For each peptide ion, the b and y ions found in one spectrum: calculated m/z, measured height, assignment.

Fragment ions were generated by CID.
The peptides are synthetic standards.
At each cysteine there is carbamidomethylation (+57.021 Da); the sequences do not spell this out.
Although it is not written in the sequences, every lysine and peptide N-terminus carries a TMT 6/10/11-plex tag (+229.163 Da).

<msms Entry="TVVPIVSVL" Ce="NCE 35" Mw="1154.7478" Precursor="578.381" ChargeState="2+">
<moz>529.35 627.41 739.49 838.56 925.59</moz>
<I>67 67 67 100 67</I>
<assignment>"b3" "y6" "b5" "b6" "b7"</assignment>
</msms>

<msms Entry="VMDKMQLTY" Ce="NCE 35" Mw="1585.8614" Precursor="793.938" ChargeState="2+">
<moz>329.24 460.28 466.79 506.79 524.27 532.31 575.31 596.34 629.82 652.88 655.31 703.40 932.56 1012.57 1063.60 1127.60 1191.66 1258.64 1304.75</moz>
<I>10 6 10 3 2 16 63 93 4 100 2 88 4 61 4 8 4 15 2</I>
<assignment>"b1" "b2" "b4 2+" "y6 2+" "y4" "b5 2+" "b3" "b6 2+" "y8 2+" "b7 2+" "y5" "b8 2+" "b4" "y6" "b5" "y7" "b6" "y8" "b7"</assignment>
</msms>

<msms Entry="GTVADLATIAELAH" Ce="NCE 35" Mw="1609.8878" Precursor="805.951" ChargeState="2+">
<moz>340.20 388.24 469.24 469.77 487.31 527.28 540.28 558.34 562.80 653.36 673.37 754.41 786.46 825.45 857.49 938.53 958.54 1053.56 1071.62 1124.59 1142.66 1223.66 1271.70 1384.79 1455.83</moz>
<I>5 3 4 1 5 100 9 5 5 3 34 5 16 1 27 12 25 19 21 4 17 1 29 31 73</I>
<assignment>"y3" "b2" "y4" "y9 2+" "b3" "y10 2+" "y5" "b4" "y11 2+" "y6" "b5" "y7" "b6" "y8" "b7" "y9" "b8" "y10" "b9" "y11" "b10" "y12" "b11" "b12" "b13"</assignment>
</msms>

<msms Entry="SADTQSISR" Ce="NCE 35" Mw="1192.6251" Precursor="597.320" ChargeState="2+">
<moz>175.12 262.15 317.20 375.24 388.24 403.70 462.27 503.27 590.33 604.31 691.37 732.37 806.40 819.40 877.44 932.49 1019.52</moz>
<I>4 32 6 2 6 1 2 100 9 2 95 9 7 14 10 11 10</I>
<assignment>"y1" "y2" "b1" "y3" "b2" "y7 2+" "y4" "b3" "y5" "b4" "y6" "b5" "y7" "b6" "y8" "b7" "b8"</assignment>
</msms>

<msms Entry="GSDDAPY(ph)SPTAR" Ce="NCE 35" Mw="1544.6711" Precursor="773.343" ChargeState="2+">
<moz>246.16 287.19 374.22 444.26 471.71 489.25 531.29 586.73 604.28 675.31 871.37 942.41 1015.40 1057.44 1102.43 1172.46 1259.49 1300.53 1371.57</moz>
<I>2 2 2 5 1 32 2 5 100 27 25 89 2 24 2 2 1 1 3</I>
<assignment>"y2" "b1" "b2" "y4" "y8 2+" "b3" "y5" "y10 2+" "b4" "b5" "y7" "y8" "b7" "y9" "b8" "y10" "y11" "b10" "b11"</assignment>
</msms>

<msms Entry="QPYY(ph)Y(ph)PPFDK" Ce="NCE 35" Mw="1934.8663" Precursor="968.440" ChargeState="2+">
<moz>358.23 376.28 455.28 491.30 618.34 638.37 659.77 735.42 741.30 789.83 832.48 861.37 1075.51 1104.40 1201.46 1318.54 1445.58 1481.60 1560.61 1578.65</moz>
<I>88 61 1 13 12 3 2 8 2 27 71 13 7 40 4 11 11 41 57 100</I>
<assignment>"b1" "y1" "b2" "y2" "b3" "y3" "y7 2+" "y4" "y8 2+" "y9 2+" "y5" "b4" "y6" "b5" "b6" "y7" "b8" "y8" "b9" "y9"</assignment>
</msms>

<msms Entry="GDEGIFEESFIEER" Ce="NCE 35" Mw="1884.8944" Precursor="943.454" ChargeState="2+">
<moz>287.19 304.16 402.22 433.20 455.22 519.74 531.26 546.29 588.28 693.36 701.37 742.85 780.39 848.44 909.43 977.48 1038.47 1106.52 1185.54 1193.55 1298.63 1340.62 1355.65 1453.70 1484.69 1582.75 1599.72 1711.79</moz>
<I>11 36 97 9 2 2 55 11 52 25 91 2 100 55 66 78 31 88 78 31 14 41 89 44 84 84 12 56</I>
<assignment>"b1" "y2" "b2" "y3" "y7 2+" "y8 2+" "b3" "y4" "b4" "y5" "b5" "y12 2+" "y6" "b6" "y7" "b7" "y8" "b8" "y9" "b9" "y10" "b10" "y11" "b11" "y12" "b12" "y13" "b13"</assignment>
</msms>

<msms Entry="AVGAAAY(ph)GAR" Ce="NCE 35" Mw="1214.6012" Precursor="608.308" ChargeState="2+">
<moz>175.12 246.16 301.21 303.18 344.64 400.28 408.67 457.30 458.21 528.33 546.21 599.37 617.24 670.41 688.28 759.32 816.34 913.44 915.41 970.46 1041.50</moz>
<I>8 3 52 4 3 47 1 31 7 33 15 100 14 33 29 22 93 18 32 17 38</I>
<assignment>"y1" "y2" "b1" "y3" "y6 2+" "b2" "y8 2+" "b3" "y9 2+" "b4" "y4" "b5" "y5" "b6" "y6" "y7" "y8" "b7" "y9" "b8" "b9"</assignment>
</msms>

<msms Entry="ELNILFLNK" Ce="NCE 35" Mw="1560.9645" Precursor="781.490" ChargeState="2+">
<moz>359.21 375.74 376.28 472.30 488.82 490.32 586.34 602.39 603.40 699.42 750.47 812.51 863.56 959.58 976.64 1072.66 1090.68 1186.70 1203.77</moz>
<I>33 2 21 23 5 43 86 4 51 70 90 67 100 60 28 27 37 19 32</I>
<assignment>"b1" "y4 2+" "y1" "b2" "y6 2+" "y2" "b3" "y8 2+" "y3" "b4" "y4" "b5" "y5" "b6" "y6" "b7" "y7" "b8" "y8"</assignment>
</msms>

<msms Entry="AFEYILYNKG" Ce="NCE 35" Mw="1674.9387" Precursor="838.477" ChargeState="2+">
<moz>301.21 433.30 448.28 547.34 550.32 577.32 688.38 710.40 740.38 800.96 823.49 853.47 936.57 966.55 1099.63 1129.61 1228.68 1243.66 1375.75</moz>
<I>18 17 20 42 4 82 2 87 88 100 71 71 46 71 64 28 28 14 30</I>
<assignment>"b1" "y2" "b2" "y3" "y7 2+" "b3" "y9 2+" "y4" "b4" "b9 2+" "y5" "b5" "y6" "b6" "y7" "b7" "y8" "b8" "y9"</assignment>
</msms>

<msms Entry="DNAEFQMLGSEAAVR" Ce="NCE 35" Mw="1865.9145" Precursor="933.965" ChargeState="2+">
<moz>274.19 345.20 416.26 459.24 530.28 531.27 545.30 632.34 659.32 689.36 761.87 802.44 806.39 1061.54 1065.49 1178.57 1208.61 1235.59 1322.62 1337.65 1408.69 1451.67 1522.73 1593.74 1692.81</moz>
<I>1 33 38 32 36 6 5 14 100 58 3 44 49 39 70 58 96 19 11 36 26 26 62 14 24</I>
<assignment>"y2" "b1" "y4" "b2" "b3" "y10 2+" "y5" "y6" "b4" "y7" "y14 2+" "y8" "b5" "y10" "b7" "b8" "y11" "b9" "b10" "y12" "y13" "b11" "y14" "b13" "b14"</assignment>
</msms>